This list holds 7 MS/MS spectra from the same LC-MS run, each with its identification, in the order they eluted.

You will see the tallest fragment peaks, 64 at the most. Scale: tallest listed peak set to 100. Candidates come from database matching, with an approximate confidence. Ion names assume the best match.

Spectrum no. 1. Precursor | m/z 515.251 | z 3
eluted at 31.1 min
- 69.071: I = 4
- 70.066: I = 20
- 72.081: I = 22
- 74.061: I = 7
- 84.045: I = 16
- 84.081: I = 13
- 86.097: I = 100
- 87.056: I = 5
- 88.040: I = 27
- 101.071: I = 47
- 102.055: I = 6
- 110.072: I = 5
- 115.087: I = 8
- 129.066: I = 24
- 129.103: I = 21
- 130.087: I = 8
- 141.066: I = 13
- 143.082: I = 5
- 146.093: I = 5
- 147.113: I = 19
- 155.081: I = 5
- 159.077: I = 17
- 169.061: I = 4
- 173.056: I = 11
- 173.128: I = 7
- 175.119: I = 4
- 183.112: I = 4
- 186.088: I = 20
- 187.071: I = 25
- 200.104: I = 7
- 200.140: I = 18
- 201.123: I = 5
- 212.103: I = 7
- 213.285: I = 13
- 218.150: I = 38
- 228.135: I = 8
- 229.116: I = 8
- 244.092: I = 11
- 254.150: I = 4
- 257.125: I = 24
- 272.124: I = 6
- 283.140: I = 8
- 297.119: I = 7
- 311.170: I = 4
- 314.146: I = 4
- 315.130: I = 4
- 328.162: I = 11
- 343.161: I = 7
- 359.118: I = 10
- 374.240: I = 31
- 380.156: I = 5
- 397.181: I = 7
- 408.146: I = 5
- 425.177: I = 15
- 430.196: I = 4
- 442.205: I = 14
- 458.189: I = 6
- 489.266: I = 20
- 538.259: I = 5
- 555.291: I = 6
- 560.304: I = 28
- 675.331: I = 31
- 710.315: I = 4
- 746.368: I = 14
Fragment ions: 72.081 = imm V, 74.061 = y1^2, 84.045 = imm Q-NH3, 84.081 = imm K-NH3, 86.097 = imm L/I, 87.056 = imm N, 88.040 = imm D, 101.071 = a2, 115.087 = internal AA-CO, 129.066 = b2, 129.103 = y1-H2O, 130.087 = y1-NH3, 143.082 = internal AA, 147.113 = y1, 159.077 = internal AD-CO, 173.056 = internal DG, 186.088 = internal GQ, 187.071 = internal AD, 200.104 = internal QA, 200.140 = y2-H2O, 201.123 = y2-NH3, 218.150 = y2, 228.135 = internal NI, 229.116 = internal ID, 244.092 = internal DGA, 257.125 = b3, 272.124 = internal DGV, 314.146 = internal QAN, 315.130 = internal DGAA, 328.162 = b4, 343.161 = internal NID, 359.118 = internal DADG, 374.240 = y4, 425.177 = b5-NH3, 442.205 = b5, 489.266 = y5, 538.259 = b6-NH3, 555.291 = b6, 560.304 = y6, 675.331 = y7, 710.315 = b8-NH3, 746.368 = y8
Peptide: AGQANIDGAADADGVAK
Conf.: 99%
Other possibilities: n/a
Theoretical neutral mass: 1542.7274 Da
Bond coverage: 12 of 16
Organism: Fructobacillus tropaeoli
Neutral mass: 1542.731 Da
Order not shown by the fragments: A1-G2, D7-A9, G14-V15

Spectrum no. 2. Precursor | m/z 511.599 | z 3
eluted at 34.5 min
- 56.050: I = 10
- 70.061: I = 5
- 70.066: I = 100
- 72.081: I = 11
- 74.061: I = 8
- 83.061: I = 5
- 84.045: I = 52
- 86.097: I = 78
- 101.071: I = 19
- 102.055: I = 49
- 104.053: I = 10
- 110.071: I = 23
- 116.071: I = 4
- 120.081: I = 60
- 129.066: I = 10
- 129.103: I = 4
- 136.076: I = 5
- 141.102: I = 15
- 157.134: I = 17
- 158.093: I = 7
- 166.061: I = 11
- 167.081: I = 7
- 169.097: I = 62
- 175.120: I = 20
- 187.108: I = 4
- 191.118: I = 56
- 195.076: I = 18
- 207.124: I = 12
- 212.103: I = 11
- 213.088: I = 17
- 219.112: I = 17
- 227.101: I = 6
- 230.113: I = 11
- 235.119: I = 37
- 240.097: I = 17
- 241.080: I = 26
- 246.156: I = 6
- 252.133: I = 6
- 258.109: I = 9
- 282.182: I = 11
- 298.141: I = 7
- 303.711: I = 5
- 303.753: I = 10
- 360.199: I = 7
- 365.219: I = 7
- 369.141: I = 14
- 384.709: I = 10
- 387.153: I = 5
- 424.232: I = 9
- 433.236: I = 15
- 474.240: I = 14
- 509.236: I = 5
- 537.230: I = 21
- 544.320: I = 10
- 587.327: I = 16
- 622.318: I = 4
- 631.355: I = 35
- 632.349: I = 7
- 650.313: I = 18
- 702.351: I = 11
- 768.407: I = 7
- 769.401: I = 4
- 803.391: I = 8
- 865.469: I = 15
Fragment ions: 70.066 = imm P, 84.045 = imm E-H2O, 86.097 = imm L/I, 101.071 = a1, 102.055 = imm E, 110.071 = imm H, 141.102 = internal PA-CO, 158.093 = y1-NH3, 169.097 = internal PA, 175.120 = y1, 207.124 = internal PH-CO, 227.101 = internal EP, 230.113 = a2, 235.119 = internal PH, 240.097 = b2-H2O, 241.080 = b2-NH3, 246.156 = y2, 258.109 = b2, 282.182 = internal PAI, 298.141 = internal EPA, 369.141 = b3-H2O, 384.709 = y7^2, 387.153 = b3, 424.232 = y8-H2O^2, 433.236 = y8^2, 537.230 = b5-H2O, 544.320 = y5, 631.355 = y6, 650.313 = b6-H2O, 768.407 = y7, 865.469 = y8
Peptide: QEEPAIPHSNALAR
Conf.: 99%
Other possibilities: n/a
Theoretical neutral mass: 1531.7743 Da
Bond coverage: 8 of 13
Neutral mass: 1531.775 Da
Order not shown by the fragments: Q1-E2, P4-I6, N10-L12
Looks chimeric with: AFTDLNANR [z=2] - 219.112 = b2, 360.199 = y3, 474.240 = y4, 587.327 = y5, 702.351 = y6

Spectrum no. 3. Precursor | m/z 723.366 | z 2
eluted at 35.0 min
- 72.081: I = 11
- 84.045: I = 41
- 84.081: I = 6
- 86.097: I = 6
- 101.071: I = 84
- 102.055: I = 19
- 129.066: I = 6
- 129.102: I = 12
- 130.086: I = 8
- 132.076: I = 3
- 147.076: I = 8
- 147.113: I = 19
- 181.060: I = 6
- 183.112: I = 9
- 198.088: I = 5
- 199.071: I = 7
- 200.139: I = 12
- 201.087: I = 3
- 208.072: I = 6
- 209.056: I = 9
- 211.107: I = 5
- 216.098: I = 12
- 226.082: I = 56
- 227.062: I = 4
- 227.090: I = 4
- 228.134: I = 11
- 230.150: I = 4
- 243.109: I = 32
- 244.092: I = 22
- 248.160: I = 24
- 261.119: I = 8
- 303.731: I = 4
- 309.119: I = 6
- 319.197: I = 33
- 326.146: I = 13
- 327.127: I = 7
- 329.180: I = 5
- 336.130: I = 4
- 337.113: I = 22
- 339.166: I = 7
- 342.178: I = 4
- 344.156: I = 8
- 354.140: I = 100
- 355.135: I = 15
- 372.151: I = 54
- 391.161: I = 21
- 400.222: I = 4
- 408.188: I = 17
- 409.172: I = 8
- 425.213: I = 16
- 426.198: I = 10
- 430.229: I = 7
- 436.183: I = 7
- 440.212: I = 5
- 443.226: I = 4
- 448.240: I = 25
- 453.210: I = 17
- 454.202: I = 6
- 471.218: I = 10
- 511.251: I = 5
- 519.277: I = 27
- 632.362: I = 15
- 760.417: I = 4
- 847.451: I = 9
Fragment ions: 72.081 = imm V, 84.045 = imm E-H2O, 84.081 = imm K-NH3, 86.097 = imm L/I, 101.071 = imm Q, 102.055 = a1, 129.102 = y1-H2O, 130.086 = y1-NH3, 147.113 = y1, 200.139 = internal QV-CO, 201.087 = internal AE, 216.098 = a2, 226.082 = b2-H2O, 228.134 = internal QV, 230.150 = y2-H2O, 243.109 = internal NQ, 244.092 = b2, 248.160 = y2, 319.197 = y3, 329.180 = internal SQL, 342.178 = internal NQV, 344.156 = a3, 354.140 = b3-H2O, 372.151 = b3, 430.229 = y4-H2O, 443.226 = a4, 448.240 = y4, 453.210 = b4-H2O, 471.218 = b4, 519.277 = y5, 632.362 = y6, 760.417 = y7, 847.451 = y8
Peptide: ENQVQSQLAEATK
Conf.: 99%
Other possibilities: n/a
Theoretical neutral mass: 1444.7158 Da
Bond coverage: 11 of 12
Organism: Fructobacillus tropaeoli
Neutral mass: 1444.717 Da
Order not shown by the fragments: E1-N2

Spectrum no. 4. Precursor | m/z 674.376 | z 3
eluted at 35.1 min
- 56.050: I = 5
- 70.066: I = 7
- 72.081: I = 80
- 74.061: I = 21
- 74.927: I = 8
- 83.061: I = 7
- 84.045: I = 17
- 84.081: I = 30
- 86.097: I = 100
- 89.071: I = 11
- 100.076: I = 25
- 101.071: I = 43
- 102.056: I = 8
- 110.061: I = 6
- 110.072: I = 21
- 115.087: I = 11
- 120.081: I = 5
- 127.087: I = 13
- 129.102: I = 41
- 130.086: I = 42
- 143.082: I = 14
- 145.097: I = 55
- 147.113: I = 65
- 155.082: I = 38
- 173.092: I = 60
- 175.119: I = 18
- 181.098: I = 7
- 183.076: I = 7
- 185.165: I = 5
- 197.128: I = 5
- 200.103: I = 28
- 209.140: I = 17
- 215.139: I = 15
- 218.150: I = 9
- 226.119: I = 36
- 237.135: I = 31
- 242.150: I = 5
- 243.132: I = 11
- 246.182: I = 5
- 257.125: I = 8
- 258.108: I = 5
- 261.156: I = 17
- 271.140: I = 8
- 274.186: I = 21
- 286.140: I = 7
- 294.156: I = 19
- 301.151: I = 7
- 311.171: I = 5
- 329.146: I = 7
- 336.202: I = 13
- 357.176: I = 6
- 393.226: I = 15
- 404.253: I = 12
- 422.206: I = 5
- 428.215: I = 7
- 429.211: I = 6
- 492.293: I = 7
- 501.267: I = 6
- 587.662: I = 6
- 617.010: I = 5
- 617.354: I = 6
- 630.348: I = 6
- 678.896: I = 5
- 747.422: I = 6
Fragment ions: 70.066 = imm P, 72.081 = imm V, 74.061 = y1^2, 84.045 = imm E-H2O, 84.081 = imm K-NH3, 86.097 = imm L/I, 101.071 = imm Q, 102.056 = imm E, 110.072 = imm H, 129.102 = y1-H2O, 130.086 = y1-NH3, 145.097 = a2, 147.113 = y1, 155.082 = b2-H2O, 173.092 = b2, 197.128 = internal IT-H2O, 200.103 = internal AQ, 209.140 = internal VH-CO, 215.139 = internal IT, 226.119 = b3-H2O, 237.135 = internal VH, 246.182 = y2, 257.125 = internal AQG, 294.156 = internal GVH, 301.151 = internal TAQ, 336.202 = internal VHV, 393.226 = internal GVHV, 404.253 = y4, 429.211 = b5, 630.348 = y6, 678.896 = y13^2, 747.422 = y14^2
Peptide: ATAQGVHVVITTGRPETGVK
Conf.: 90%
Other possibilities: n/a
Theoretical neutral mass: 2020.1065 Da
Bond coverage: 8 of 19
Organism: Fructobacillus tropaeoli
Neutral mass: 2020.106 Da
Order not shown by the fragments: A1-T2, A3-G5, V8-R14, P15-E16, T17-G18

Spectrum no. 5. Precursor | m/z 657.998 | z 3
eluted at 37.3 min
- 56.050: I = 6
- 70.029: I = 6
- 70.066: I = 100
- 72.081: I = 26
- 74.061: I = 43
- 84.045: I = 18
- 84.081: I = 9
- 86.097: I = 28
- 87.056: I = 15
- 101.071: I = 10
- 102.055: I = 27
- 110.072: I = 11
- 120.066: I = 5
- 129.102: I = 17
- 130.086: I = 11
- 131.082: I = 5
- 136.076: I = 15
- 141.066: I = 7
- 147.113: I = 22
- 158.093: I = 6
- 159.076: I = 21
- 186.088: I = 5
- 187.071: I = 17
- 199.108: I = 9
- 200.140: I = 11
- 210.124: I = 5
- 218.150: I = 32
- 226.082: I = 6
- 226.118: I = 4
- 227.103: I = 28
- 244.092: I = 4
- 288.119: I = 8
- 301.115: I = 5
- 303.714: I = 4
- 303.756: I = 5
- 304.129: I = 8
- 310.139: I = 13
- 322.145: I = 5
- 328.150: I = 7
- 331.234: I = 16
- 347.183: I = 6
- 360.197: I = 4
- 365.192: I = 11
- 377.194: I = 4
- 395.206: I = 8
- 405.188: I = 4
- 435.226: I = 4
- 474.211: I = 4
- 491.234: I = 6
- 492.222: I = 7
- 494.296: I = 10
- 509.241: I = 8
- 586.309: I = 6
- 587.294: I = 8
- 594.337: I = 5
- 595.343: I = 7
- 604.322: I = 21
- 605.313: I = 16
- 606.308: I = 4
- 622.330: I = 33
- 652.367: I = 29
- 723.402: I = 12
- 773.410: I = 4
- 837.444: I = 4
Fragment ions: 70.066 = imm P, 72.081 = imm V, 74.061 = y1^2, 84.045 = imm E-H2O, 84.081 = imm K-NH3, 86.097 = imm L/I, 87.056 = imm N, 101.071 = a1, 102.055 = imm E, 110.072 = imm H, 129.102 = y1-H2O, 130.086 = y1-NH3, 131.082 = internal TG-CO, 136.076 = imm Y, 141.066 = internal TG-H2O, 147.113 = y1, 158.093 = internal NA-CO, 159.076 = internal TG, 186.088 = internal NA, 187.071 = internal GE, 199.108 = internal PE-CO, 200.140 = a2, 210.124 = b2-H2O, 218.150 = y2, 226.082 = internal EN-H2O, 227.103 = internal PE, 244.092 = internal EN, 288.119 = internal ETG, 301.115 = internal GEN, 310.139 = internal PET-H2O, 328.150 = internal PET, 331.234 = y3, 347.183 = b3-H2O, 360.197 = b7^2, 365.192 = b3, 395.206 = internal HGSL, 405.188 = b4-NH3, 435.226 = internal GTYL, 491.234 = b5-H2O, 492.222 = b5-NH3, 494.296 = y4, 509.241 = b5, 594.337 = a6, 595.343 = y5, 604.322 = b6-H2O, 622.330 = b6, 652.367 = y6, 723.402 = y7, 837.444 = y8
Peptide: QVHGSLPETGENAGTYLAK
Conf.: 99%
Other possibilities: n/a
Theoretical neutral mass: 1970.9698 Da
Bond coverage: 12 of 18
Organism: Fructobacillus tropaeoli
Neutral mass: 1970.972 Da
Order not shown by the fragments: Q1-H3, G4-S5, E8-E11

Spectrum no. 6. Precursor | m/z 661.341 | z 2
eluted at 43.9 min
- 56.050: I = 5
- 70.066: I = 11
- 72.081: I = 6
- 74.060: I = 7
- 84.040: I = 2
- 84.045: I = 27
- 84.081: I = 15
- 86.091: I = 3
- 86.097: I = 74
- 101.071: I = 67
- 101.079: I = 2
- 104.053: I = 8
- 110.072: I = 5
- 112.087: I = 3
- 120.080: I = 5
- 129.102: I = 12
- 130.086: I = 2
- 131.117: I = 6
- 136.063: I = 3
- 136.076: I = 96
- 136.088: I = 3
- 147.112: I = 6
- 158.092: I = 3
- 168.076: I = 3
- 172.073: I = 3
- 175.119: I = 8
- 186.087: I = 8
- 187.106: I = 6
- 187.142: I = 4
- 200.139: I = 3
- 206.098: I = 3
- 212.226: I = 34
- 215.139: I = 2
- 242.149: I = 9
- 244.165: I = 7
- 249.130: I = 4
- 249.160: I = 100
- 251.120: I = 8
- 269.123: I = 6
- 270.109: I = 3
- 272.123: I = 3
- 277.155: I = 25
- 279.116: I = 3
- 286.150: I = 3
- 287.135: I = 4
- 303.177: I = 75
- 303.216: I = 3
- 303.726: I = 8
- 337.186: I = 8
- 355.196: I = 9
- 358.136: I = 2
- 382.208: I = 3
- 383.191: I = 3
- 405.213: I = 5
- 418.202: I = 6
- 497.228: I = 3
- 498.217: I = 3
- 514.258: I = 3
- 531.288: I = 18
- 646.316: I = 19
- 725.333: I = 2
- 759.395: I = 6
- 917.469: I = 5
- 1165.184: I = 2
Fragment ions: 74.060 = imm T, 84.045 = imm Q-NH3, 86.097 = imm L/I, 101.071 = imm Q, 112.087 = imm R-NH3, 136.076 = imm Y, 158.092 = y1-NH3, 175.119 = y1, 186.087 = internal QG, 187.142 = internal TI-CO, 215.139 = internal TI, 242.149 = internal LQ, 249.160 = a2, 269.123 = internal QGT-H2O, 277.155 = b2, 286.150 = y2-NH3, 287.135 = internal QGT, 303.177 = y2, 405.213 = b3, 418.202 = y3, 514.258 = y4-NH3, 531.288 = y4, 646.316 = y5, 759.395 = y6, 917.469 = y8
Peptide: YLQGTIDLDQR
Conf.: 99%
Other possibilities: n/a
Theoretical neutral mass: 1320.6674 Da
Bond coverage: 8 of 10
Neutral mass: 1320.667 Da
Order not shown by the fragments: Y1-L2, G4-T5

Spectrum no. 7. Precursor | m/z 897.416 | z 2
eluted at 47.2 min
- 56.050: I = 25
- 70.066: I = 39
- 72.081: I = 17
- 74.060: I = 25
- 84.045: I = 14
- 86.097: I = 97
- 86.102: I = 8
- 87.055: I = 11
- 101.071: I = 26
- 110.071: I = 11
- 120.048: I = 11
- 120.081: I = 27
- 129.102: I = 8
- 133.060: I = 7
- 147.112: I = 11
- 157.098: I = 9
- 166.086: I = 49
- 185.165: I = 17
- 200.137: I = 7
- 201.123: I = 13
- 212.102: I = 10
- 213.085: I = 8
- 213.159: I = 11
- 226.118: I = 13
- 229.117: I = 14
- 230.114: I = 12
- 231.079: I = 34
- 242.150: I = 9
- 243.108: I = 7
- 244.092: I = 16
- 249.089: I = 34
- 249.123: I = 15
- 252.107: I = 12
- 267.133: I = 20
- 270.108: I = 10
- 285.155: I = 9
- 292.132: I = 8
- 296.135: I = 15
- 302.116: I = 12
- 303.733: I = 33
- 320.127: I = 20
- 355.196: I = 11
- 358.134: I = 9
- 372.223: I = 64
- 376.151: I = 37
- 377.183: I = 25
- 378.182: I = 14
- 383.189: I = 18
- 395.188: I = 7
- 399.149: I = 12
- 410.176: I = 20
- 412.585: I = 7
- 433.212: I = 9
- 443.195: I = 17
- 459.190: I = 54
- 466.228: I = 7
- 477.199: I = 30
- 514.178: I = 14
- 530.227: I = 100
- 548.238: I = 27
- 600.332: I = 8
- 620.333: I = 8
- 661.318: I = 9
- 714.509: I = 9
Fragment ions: 70.066 = imm P, 74.060 = imm T, 84.045 = imm E-H2O, 86.097 = imm L/I, 101.071 = imm Q, 120.081 = imm F, 129.102 = y1-H2O, 147.112 = y1, 201.123 = a2, 226.118 = internal PQ, 229.117 = b2, 231.079 = internal M[+15.9949]T-H2O, 249.089 = internal M[+15.9949]T, 249.123 = internal TF, 270.108 = internal PGD, 302.116 = internal M[+15.9949]TA-H2O, 320.127 = internal M[+15.9949]TA, 355.196 = y3-NH3, 372.223 = y3, 376.151 = b3, 383.189 = internal IPGD, 399.149 = internal PGDE, 433.212 = internal IM[+15.9949]TA, 459.190 = b4-H2O, 477.199 = b4, 514.178 = internal PGDED, 530.227 = b5-H2O, 548.238 = b5, 620.333 = y5, 661.318 = b6
Peptide: DIM[+15.9949]TAIPGDEDTFPQK
Conf.: 98%
Other possibilities: n/a
Theoretical neutral mass: 1792.8189 Da
Bond coverage: 8 of 15
Organism: Fructobacillus tropaeoli
Neutral mass: 1792.817 Da
Order not shown by the fragments: D1-I2, P7-D11, T12-F13, P14-Q15

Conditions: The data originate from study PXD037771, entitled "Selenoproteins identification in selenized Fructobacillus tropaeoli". Sampled organism(s): Fructobacillus tropaeoli. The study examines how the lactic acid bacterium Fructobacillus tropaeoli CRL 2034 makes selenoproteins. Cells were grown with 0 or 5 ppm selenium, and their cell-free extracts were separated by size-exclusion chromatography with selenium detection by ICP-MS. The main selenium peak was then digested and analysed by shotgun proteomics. The sample: strain: CRL 2034; material: cell-free extract; medium: MRSf; time: 24 h growth; extract: size-exclusion chromatography selenium peak fraction, trypsin digest. Digestion enzyme: trypsin. Data were collected with HCD fragmentation on Q Exactive HF.